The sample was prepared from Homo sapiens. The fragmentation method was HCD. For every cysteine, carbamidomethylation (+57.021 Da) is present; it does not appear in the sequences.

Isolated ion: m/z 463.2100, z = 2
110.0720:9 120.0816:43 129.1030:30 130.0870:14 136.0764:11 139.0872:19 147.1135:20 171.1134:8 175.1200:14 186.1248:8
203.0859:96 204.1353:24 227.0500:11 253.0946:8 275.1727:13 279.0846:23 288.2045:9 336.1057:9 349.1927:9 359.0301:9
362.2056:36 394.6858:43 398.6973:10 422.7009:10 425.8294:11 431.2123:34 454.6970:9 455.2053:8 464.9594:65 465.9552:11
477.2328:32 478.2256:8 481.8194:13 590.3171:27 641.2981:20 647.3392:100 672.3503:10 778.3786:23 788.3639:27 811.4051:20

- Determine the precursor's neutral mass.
  It is 924.405 Da, since (m/z − 1.00728) × 2 gives that value.

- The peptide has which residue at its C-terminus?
  Lysine, K.

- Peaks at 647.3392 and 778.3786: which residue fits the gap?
  The gap is 131.0394, which matches methionine (M), residue mass 131.0405.

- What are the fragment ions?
  y1: 147.1135
y2: 204.1353
y3: 275.1727
y4: 362.2056
y5: 477.2328
y6: 590.3171
y7: 647.3392
y8: 778.3786
b2: 279.0846
b3: 336.1057
y1-H2O: 129.1030
y1-NH3: 130.0870
y2-H2O: 186.1248
parent-CH4SO^2: 431.2123
parent-NH3^2: 454.6970

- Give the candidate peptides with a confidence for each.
  M(+15.99)MGLDSAGK
Confidence: highly likely, 95%
Close rivals: n/a

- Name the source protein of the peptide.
  ADP-ribosylation factor-like protein 11 (ARL11, Q969Q4), residues 17 to 25.

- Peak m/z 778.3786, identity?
  For m/z 778.3786, the assignment is y8: the last 8 residues (MGLDSAGK), charge 1+.